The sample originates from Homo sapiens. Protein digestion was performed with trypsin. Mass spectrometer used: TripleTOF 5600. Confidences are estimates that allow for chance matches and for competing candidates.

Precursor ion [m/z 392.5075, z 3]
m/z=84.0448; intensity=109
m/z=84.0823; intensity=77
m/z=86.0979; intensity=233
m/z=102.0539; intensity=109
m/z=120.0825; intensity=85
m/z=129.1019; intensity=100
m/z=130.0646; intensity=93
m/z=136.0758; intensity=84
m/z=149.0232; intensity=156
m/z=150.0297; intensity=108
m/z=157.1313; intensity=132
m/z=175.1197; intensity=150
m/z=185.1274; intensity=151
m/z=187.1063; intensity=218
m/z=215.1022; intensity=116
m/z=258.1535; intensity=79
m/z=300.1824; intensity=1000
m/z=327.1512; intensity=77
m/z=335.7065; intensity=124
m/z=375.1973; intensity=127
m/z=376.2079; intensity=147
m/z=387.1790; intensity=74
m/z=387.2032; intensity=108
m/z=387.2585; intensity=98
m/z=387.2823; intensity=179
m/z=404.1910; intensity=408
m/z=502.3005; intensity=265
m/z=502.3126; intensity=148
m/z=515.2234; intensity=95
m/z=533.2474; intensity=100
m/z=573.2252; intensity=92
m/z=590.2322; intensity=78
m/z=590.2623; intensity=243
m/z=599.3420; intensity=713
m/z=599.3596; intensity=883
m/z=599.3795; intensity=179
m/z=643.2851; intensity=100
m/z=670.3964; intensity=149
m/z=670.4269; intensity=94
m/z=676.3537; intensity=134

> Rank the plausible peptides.
DVQGWGENDR
Estimated probability: 0.99

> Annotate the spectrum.
  404.1910 y3
  590.2623 y5
  187.1063 a2
  175.1197 y1
  215.1022 b2
  84.0448 imm(E-H2O)
  102.0539 imm(E)
  643.2851 b6
  515.2234 y4-H2O
  573.2252 y5-NH3

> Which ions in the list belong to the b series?
b2 and b6.

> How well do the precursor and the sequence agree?
From the calculated m/z, 392.5074, an error of +0.3 ppm follows.